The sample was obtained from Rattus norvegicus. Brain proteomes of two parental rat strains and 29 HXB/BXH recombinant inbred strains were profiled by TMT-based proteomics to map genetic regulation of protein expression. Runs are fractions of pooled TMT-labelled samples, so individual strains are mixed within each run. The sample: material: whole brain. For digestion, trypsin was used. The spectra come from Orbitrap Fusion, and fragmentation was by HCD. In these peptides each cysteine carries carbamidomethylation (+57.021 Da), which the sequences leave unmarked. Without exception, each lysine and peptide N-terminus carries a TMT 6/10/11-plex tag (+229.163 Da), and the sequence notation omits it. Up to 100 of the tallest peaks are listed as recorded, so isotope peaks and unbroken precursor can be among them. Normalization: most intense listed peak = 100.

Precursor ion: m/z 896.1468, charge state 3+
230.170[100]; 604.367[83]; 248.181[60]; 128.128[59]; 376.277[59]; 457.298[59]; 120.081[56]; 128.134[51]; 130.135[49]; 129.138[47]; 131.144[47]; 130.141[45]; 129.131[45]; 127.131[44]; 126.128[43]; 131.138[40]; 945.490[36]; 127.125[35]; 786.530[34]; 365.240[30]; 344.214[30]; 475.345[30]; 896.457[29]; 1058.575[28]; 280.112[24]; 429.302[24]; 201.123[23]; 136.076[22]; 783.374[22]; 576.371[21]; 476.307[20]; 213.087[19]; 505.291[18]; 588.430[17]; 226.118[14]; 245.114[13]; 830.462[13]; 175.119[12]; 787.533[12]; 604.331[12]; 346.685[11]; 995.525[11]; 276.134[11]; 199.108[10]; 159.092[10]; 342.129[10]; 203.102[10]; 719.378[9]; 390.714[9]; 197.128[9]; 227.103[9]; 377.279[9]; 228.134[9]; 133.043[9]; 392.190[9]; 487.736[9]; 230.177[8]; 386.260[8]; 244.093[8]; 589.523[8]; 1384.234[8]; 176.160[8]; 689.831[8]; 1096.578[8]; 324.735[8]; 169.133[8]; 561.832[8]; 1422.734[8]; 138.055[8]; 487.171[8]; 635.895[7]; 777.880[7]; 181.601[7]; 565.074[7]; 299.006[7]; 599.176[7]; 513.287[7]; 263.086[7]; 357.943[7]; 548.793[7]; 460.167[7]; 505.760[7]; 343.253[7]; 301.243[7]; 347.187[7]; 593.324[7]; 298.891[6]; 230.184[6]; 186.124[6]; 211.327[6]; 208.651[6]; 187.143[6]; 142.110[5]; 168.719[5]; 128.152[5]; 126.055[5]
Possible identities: {"FVCM(ox)LVTEDNVFEAPTLVK": 0.90}
Modified residues: oxidation on M4
Elemental formula: C116[13C]8H198N24[15N]2O35S2
Monoisotopic mass: 2685.4163 Da
Error: +0.8 ppm
Backbone bonds with an ion: 8 of 18
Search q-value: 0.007
Protein: CD166 antigen (Alcam, O35112)
Taxon: Rattus norvegicus
Neutral mass: 2685.419 Da
Ions assigned:
y1: 376.277
y2: 475.345
y3: 588.430
y5: 786.530
b2: 476.307
b4: 783.374
b6: 995.525
b7: 1096.578
b4-CH4SO: 719.378
imm. F: 120.081
imm. C(cam): 133.043
whole tag: 230.170
reporter: 126.128
reporter: 127.125
reporter: 127.131
reporter: 128.128
reporter: 128.134
reporter: 129.131
reporter: 129.138
reporter: 130.135
reporter: 130.141
reporter: 131.138
reporter: 131.144
y1 M+1: 377.279
y5 M+1: 787.533